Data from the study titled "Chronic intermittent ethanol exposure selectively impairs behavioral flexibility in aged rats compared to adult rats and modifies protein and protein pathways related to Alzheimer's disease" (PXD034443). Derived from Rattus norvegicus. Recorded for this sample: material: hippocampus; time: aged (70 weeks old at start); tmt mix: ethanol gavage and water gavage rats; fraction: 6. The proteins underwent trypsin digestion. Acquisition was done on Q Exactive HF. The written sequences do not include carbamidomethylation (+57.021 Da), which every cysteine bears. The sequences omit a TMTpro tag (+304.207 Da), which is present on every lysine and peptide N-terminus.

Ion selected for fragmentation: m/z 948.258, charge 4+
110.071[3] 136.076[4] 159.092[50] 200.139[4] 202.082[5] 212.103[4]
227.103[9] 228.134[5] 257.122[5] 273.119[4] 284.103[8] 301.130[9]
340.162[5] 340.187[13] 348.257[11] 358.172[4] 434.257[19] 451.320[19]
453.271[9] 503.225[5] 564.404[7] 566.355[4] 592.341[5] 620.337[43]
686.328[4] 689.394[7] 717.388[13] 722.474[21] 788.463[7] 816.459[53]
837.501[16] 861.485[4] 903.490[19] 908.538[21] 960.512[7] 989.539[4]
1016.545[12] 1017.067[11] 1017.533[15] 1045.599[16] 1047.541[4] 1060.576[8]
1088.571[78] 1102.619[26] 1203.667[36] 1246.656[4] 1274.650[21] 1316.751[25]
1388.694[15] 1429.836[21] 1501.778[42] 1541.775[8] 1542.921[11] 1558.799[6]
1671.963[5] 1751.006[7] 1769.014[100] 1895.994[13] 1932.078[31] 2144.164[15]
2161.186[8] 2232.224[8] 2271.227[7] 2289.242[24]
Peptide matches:
1. EWPVSGGAWNLGAQTYPEIIITGHADGTIK - 99%
Chemical formula: C161[13C]14H267N39[15N]4O50
Calculated monoisotopic mass: 3789.0023 Da
Matched intensity: 93%
Backbone bonds with an ion: 28 of 29
Species: Rattus norvegicus
Observed mass: 3789.003 Da
Fragment annotation:
| m/z | ion |
|---|---|
| 110.071 | immonium H |
| 136.076 | immonium Y |
| 159.092 | immonium W |
| 200.139 | int. NL-CO |
| 202.082 | int. SGG |
| 227.103 | int. PE |
| 228.134 | int. NL |
| 257.122 | int. GAQ |
| 273.119 | int. SGGA |
| 301.130 | int. WN |
| 340.187 | int. PEI |
| 358.172 | int. GAQT |
| 434.257 | b1 |
| 451.320 | y1 |
| 453.271 | int. PEII |
| 564.404 | y2 |
| 566.355 | int. PEIII |
| 592.341 | a2 |
| 620.337 | b2 |
| 689.394 | a3 |
| 717.388 | b3 |
| 722.474 | y4 |
| 788.463 | a4 |
| 816.459 | b4 |
| 837.501 | y5 |
| 903.490 | b5 |
| 908.538 | y6 |
| 960.512 | b6 |
| 989.539 | a7 |
| 1017.067 | y16^2 |
| 1017.533 | b7 |
| 1045.599 | y7 |
| 1060.576 | a8 |
| 1088.571 | b8 |
| 1102.619 | y8 |
| 1203.667 | y9 |
| 1246.656 | a9 |
| 1274.650 | b9 |
| 1316.751 | y10 |
| 1388.694 | b10 |
| 1429.836 | y11 |
| 1501.778 | b11 |
| 1541.775 | b12-NH3 |
| 1542.921 | y12 |
| 1558.799 | b12 |
| 1671.963 | y13 |
| 1751.006 | y14-H2O |
| 1769.014 | y14 |
| 1932.078 | y15 |
| 2144.164 | y17-NH3 |
| 2161.186 | y17 |
| 2232.224 | y18 |
| 2271.227 | y19-H2O |
| 2289.242 | y19 |